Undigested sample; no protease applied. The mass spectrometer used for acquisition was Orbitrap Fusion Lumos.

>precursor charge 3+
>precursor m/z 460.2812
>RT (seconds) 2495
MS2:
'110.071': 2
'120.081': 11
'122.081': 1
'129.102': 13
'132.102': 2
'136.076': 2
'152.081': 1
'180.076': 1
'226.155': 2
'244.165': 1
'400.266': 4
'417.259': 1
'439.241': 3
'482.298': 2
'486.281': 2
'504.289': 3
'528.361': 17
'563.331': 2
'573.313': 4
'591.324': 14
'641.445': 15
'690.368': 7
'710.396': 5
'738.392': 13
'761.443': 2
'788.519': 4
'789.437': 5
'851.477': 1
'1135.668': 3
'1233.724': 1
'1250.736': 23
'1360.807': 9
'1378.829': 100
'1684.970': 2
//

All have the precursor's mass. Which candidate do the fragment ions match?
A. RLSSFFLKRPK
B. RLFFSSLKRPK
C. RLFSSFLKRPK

It is C, RLFSSFLKRPK.

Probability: 0.99
Labelled peaks:
* 1378.829 = p
* 528.361 = y4
* 641.445 = y5
* 591.324 = b5
* 129.102 = y1-H2O
* 738.392 = b6
* 120.081 = imm F
* 710.396 = a6
* 573.313 = b5-H2O
* 788.519 = y6
* 400.266 = y3
* 504.289 = b4
* 1135.668 = b9
* 486.281 = b4-H2O
* 563.331 = a5
* 226.155 = y2-H2O
* 851.477 = b7
* 417.259 = b3
* 244.165 = y2